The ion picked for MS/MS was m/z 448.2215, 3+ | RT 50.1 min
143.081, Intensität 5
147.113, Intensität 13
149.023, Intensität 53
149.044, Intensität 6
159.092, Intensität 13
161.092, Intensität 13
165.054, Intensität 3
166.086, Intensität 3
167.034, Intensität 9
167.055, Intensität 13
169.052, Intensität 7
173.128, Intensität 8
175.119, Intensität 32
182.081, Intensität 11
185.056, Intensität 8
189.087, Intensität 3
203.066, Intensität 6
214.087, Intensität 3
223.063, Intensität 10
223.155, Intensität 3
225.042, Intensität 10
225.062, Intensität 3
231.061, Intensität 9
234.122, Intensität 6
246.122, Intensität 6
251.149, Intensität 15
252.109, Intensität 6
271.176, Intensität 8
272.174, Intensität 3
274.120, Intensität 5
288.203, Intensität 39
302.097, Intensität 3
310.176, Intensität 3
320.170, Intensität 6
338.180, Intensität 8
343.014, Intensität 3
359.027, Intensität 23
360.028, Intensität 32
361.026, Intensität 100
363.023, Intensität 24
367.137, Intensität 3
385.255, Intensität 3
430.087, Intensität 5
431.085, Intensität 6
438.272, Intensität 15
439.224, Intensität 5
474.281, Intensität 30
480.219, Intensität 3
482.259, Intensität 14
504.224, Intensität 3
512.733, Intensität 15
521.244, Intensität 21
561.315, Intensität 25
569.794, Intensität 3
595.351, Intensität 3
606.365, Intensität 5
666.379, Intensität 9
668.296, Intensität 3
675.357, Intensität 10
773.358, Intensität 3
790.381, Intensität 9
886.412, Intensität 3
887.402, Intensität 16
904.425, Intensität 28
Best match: TSLHNDNSWIR
Chance of being right: 0.99
Modifications: none
Elemental formula: C57H87N19O19
Cleavages seen: 9 of 10
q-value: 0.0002
Measured neutral mass: 1341.643 Da
Order not shown by the fragments: T1-S2
Peak assignments:
288.203 → y2
175.119 → y1
474.281 → y3
904.425 → y7
561.315 → y4
521.244 → y8^2+
887.402 → y7-NH3
512.733 → y8-NH3^2+
159.092 → Imm-W
161.092 → a2
675.357 → y5
790.381 → y6
338.180 → y5^2+
271.176 → y2-NH3
439.224 → b4
480.219 → LHND internal
367.137 → HND internal
668.296 → b6
773.358 → y6-NH3
886.412 → y7-H2O
189.087 → b2

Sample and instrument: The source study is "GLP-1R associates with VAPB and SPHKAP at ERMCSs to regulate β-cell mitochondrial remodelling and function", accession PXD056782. Source species: Rattus norvegicus. Conditions of this sample: material: beta cell line (insulinoma cells); extract: anti-FLAG co-immunoprecipitate, on-bead tryptic digest. Enzyme: trypsin. Precursors were fragmented using HCD; instrument: Q Exactive.